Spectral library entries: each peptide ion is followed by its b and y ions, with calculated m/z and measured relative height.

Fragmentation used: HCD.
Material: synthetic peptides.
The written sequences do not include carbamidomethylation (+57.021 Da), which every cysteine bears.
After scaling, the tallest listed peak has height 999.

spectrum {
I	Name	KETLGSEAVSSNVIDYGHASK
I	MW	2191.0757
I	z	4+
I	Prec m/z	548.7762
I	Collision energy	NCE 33
147.113 = 225 y1 | 234.145 = 147 y2 | 258.145 = 131 b2 |
305.182 = 120 y3 | 331.666 = 67 y6++ | 359.193 = 135 b3 |
373.190 = 89 b7++ | 389.180 = 113 y7++ | 408.709 = 73 b8++ |
442.241 = 138 y4 | 445.722 = 153 y8++ | 472.277 = 73 b4 |
495.256 = 84 y9++ | 499.262 = 242 y5 | 501.759 = 44 b10++ |
529.298 = 184 b5 | 552.278 = 136 y10++ | 595.794 = 171 y11++ |
616.330 = 267 b6 | 639.310 = 664 y12++ | 662.326 = 441 y6 |
688.844 = 170 y13++ | 724.362 = 90 y14++ | 745.373 = 754 b7 |
777.353 = 820 y7 | 816.410 = 813 b8 | 890.437 = 999 y8 |
915.478 = 127 b9 | 989.505 = 176 y9 | 1103.548 = 90 y10 |
1190.580 = 51 y11 | 1277.612 = 71 y12
}

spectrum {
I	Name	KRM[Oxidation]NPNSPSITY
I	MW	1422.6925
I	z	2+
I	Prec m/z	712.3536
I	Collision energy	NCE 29
182.081 = 237 y1 | 283.129 = 863 y2 | 285.203 = 45 b2 |
379.192 = 17 b6++ | 396.213 = 44 y3 | 422.708 = 157 b7++ |
432.239 = 30 b3 | 471.235 = 141 b8++ | 483.245 = 47 y4 |
514.751 = 716 b9++ | 546.282 = 223 b4 | 571.293 = 999 b10++ |
580.298 = 343 y5 | 621.817 = 719 b11++ | 643.334 = 26 b5 |
667.330 = 61 y6 | 757.377 = 143 b6 | 844.409 = 224 b7 |
878.425 = 56 y8 | 941.462 = 11 b8 | 992.468 = 10 y9 |
1028.494 = 77 b9 | 1141.578 = 173 b10 | 1242.626 = 15 b11 |
1295.605 = 18 y11
}

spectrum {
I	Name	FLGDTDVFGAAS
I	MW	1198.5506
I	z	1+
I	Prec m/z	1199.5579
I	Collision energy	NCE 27
177.087 = 19 y2 | 248.124 = 9 y3 | 261.160 = 142 b2 |
305.146 = 36 y4 | 318.181 = 56 b3 | 433.208 = 363 b4 |
452.214 = 188 y5 | 534.256 = 168 b5 | 551.282 = 94 y6 |
649.283 = 753 b6 | 666.309 = 37 y7 | 748.351 = 999 b7 |
767.357 = 26 y8 | 882.384 = 30 y9 | 895.420 = 371 b8 |
939.405 = 37 y10 | 952.441 = 185 b9 | 1023.478 = 415 b10 |
1094.515 = 223 b11
}

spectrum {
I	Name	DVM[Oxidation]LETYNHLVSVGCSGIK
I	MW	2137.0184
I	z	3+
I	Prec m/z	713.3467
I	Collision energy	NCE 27
147.113 = 44 y1 | 159.113 = 9 y3++ | 215.103 = 175 b2 |
362.138 = 362 b3 | 475.222 = 69 b4 | 560.242 = 44 b9++ |
564.281 = 12 y5 | 578.811 = 24 y11++ | 604.265 = 32 b5 |
621.302 = 183 y6 | 635.832 = 60 y12++ | 717.364 = 152 y13++ |
720.371 = 66 y7 | 759.369 = 19 b13++ | 767.888 = 456 y14++ |
807.403 = 378 y8 | 832.409 = 609 y15++ | 888.951 = 999 y16++ |
906.471 = 202 y9 | 962.469 = 747 y17++ | 1019.555 = 82 y10 |
1119.478 = 17 b9 | 1156.614 = 20 y11
}

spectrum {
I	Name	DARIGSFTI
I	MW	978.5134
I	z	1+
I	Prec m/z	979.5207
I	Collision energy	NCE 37
187.071 = 547 b2 | 233.150 = 171 y2 | 343.172 = 572 b3 |
513.278 = 85 b5 | 747.378 = 92 b7 | 864.494 = 999 y8
}

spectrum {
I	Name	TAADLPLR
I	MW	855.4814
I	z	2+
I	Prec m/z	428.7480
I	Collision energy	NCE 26
173.092 = 466 b2 | 175.119 = 37 y1 | 244.129 = 54 b3 |
249.674 = 11 y4++ | 288.203 = 9 y2 | 307.187 = 1 y5++ |
342.706 = 7 y6++ | 359.156 = 51 b4 | 378.224 = 5 y7++ |
385.256 = 266 y3 | 472.240 = 12 b5 | 498.340 = 454 y4 |
613.367 = 338 y5 | 684.404 = 999 y6 | 755.441 = 128 y7
}

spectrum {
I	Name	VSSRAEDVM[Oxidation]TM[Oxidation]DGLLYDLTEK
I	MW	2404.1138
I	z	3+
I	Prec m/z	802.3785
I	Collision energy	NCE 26
147.113 = 101 y1 | 276.155 = 58 y2 | 373.177 = 45 b7++ |
377.203 = 86 y3 | 490.287 = 104 y4 | 496.229 = 80 b9++ |
546.753 = 66 b10++ | 605.314 = 138 y5 | 630.321 = 56 b6 |
677.784 = 57 b12++ | 706.295 = 73 b13++ | 707.842 = 86 y12++ |
745.348 = 330 b7 | 768.377 = 510 y6 | 781.360 = 404 y13++ |
830.894 = 343 y14++ | 844.416 = 367 b8 | 881.461 = 480 y7 |
991.451 = 262 b9 | 994.546 = 124 y8 | 1051.567 = 183 y9 |
1092.499 = 64 b10 | 1166.594 = 999 y10 | 1313.629 = 87 y11 |
1411.583 = 52 b13 | 1414.677 = 117 y12 | 1561.712 = 55 y13
}